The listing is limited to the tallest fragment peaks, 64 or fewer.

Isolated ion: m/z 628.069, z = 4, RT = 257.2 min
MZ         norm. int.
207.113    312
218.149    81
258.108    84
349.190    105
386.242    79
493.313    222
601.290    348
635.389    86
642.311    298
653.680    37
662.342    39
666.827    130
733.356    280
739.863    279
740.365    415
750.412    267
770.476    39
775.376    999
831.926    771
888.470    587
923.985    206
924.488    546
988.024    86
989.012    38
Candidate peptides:
1) IGSFEQALIAFFNRDHAELMAK isolated at M+1 (less likely, 30%)
2) IGSFEQ(+0.98)ALIAFFNRDHAELMAK (less likely, 5%)
Assignments for the first candidate:
y2 218.149
EQ internal 258.108
y3 349.190
y6 662.342
b7 733.356
y12++ 739.863
y12++ isotope 740.365
y13++ 775.376
y14++ 831.926
y15++ 888.470
y16++ 923.985
y16++ isotope 924.488
y17++ 988.024

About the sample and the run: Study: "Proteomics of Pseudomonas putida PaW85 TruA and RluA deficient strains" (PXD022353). Sampled organism(s): Pseudomonas putida KT2440. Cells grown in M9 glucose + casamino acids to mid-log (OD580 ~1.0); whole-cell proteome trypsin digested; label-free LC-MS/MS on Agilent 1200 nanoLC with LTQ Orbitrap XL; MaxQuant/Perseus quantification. Digested with trypsin. The instrument used was LTQ Orbitrap XL.